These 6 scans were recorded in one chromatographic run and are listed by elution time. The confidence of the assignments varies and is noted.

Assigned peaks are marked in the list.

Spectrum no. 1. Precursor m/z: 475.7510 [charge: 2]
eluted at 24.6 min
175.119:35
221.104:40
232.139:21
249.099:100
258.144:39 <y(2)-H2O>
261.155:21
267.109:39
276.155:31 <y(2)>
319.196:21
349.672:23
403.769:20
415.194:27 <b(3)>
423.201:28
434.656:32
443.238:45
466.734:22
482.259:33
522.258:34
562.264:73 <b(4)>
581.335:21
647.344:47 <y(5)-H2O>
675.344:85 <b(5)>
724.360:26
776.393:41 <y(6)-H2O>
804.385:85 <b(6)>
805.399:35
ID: REEFLEK (leaning)

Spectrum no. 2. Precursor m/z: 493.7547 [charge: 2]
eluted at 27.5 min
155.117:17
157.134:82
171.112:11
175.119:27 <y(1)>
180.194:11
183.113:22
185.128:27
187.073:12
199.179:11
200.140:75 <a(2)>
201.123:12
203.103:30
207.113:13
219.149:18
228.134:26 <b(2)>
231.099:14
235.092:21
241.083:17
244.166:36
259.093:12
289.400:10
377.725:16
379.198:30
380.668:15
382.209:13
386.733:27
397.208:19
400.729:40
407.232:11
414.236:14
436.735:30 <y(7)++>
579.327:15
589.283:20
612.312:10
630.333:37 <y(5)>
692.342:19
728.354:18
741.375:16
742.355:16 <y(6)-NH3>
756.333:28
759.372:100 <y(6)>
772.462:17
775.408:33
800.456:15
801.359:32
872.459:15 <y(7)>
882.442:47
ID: NLENNINR (leaning)

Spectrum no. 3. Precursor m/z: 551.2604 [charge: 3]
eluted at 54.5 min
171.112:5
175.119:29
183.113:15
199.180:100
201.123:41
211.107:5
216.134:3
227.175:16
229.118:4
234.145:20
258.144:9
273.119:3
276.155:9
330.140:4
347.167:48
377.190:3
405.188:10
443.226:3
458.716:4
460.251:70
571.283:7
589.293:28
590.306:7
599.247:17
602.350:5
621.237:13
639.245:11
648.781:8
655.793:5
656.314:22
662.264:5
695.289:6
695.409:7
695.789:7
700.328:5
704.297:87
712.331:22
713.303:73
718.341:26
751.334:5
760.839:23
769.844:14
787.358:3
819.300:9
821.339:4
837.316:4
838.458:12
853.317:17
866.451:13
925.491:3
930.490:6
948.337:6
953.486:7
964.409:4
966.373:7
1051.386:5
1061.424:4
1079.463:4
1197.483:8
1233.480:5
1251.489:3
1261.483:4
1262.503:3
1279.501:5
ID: unassigned

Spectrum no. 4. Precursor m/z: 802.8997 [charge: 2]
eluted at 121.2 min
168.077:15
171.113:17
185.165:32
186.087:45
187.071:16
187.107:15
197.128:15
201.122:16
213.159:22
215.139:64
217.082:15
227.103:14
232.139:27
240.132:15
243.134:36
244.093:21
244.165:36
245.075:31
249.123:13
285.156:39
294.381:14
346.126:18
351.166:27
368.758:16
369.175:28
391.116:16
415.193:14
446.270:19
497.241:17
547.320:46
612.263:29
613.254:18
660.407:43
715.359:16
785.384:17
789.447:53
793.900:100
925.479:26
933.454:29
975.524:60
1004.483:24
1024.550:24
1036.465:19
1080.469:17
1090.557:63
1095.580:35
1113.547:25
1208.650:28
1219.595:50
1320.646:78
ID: no reliable match

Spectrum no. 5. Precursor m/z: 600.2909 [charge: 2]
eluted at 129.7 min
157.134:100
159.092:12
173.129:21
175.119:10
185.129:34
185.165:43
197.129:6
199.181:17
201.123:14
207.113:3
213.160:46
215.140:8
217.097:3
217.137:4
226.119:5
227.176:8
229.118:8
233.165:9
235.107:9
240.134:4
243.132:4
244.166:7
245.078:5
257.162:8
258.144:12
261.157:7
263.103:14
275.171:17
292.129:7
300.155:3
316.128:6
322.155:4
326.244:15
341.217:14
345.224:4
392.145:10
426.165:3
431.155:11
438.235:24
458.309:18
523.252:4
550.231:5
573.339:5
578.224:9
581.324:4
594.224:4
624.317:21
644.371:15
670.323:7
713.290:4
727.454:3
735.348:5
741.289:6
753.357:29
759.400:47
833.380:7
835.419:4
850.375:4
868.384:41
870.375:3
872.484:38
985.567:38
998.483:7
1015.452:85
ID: unassigned
Several fragments fit a peptide of similar m/z: VLLIDADIGLR, 2+, precursor 599.36. Ions: y(1) 175.119, b(2) 213.160, b(3) 326.244, y(3) 345.224, y(4) 458.309, y(5) 573.339, y(6) 644.371, y(7) 759.400, y(8) 872.484, y(9) 985.567

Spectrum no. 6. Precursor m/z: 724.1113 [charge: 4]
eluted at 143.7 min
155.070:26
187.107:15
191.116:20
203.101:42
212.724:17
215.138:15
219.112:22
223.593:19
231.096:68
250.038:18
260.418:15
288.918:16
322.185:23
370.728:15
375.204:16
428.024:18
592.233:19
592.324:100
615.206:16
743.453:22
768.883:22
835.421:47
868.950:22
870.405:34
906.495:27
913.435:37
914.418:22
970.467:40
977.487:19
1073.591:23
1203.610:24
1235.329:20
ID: no peptide assigned

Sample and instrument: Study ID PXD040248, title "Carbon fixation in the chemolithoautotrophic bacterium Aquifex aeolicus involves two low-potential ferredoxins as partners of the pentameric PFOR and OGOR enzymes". Source species: Aquifex aeolicus. Conditions of this sample: strain: VF5; material: cells; medium: SME mineral medium with thiosulfate under H2/CO2; time: late exponential phase; extract: total protein extract (5% SDS), S-Trap digestion. Cleaved with trypsin. Fragment spectra were generated by HCD and measured on Q Exactive.